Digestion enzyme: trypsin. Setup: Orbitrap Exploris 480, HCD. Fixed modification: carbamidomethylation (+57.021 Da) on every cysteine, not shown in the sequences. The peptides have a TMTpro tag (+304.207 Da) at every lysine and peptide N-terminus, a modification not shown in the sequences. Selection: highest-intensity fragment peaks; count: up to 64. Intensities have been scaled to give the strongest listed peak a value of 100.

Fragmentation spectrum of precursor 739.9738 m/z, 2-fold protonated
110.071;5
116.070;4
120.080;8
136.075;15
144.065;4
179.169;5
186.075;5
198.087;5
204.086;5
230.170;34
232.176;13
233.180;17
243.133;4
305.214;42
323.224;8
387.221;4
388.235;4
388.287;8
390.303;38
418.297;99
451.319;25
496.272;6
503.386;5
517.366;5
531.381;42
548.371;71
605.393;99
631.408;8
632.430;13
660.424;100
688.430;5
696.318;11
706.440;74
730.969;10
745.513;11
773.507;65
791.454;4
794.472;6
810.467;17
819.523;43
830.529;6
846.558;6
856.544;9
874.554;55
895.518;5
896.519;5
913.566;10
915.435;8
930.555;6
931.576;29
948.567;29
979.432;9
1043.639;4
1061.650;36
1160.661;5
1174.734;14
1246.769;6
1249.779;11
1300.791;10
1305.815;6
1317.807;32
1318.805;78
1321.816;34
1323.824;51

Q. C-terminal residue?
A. K, that is, lysine.

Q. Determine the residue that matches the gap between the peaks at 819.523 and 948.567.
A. The difference is 129.044, which corresponds to glutamate (E), residue mass 129.043.

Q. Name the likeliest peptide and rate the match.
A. LLELTGPK (confident)

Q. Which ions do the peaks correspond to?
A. 243.133 = internal LE, 305.214 = intact tag, 390.303 = a1, 418.297 = b1, 451.319 = y1, 503.386 = a2, 531.381 = b2, 548.371 = y2, 605.393 = y3, 632.430 = a3, 660.424 = b3, 688.430 = y4-H2O, 706.440 = y4, 730.969 = prec-H2O++, 745.513 = a4, 773.507 = b4, 819.523 = y5, 846.558 = a5, 856.544 = b5-H2O, 874.554 = b5, 913.566 = b6-H2O, 930.555 = y6-H2O, 931.576 = b6, 948.567 = y6, 1043.639 = y7-H2O, 1061.650 = y7

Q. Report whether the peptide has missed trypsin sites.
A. None were missed.

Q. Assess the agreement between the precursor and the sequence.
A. The computed m/z is 739.9755; the error is therefore -2.3 ppm.

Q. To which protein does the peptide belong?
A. Alpha-1B-glycoprotein (A1BG, P04217), residues 107 to 114.

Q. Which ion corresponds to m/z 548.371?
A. At m/z 548.371 the ion is y2, which denotes the last 2 residues (PK), charge 1+.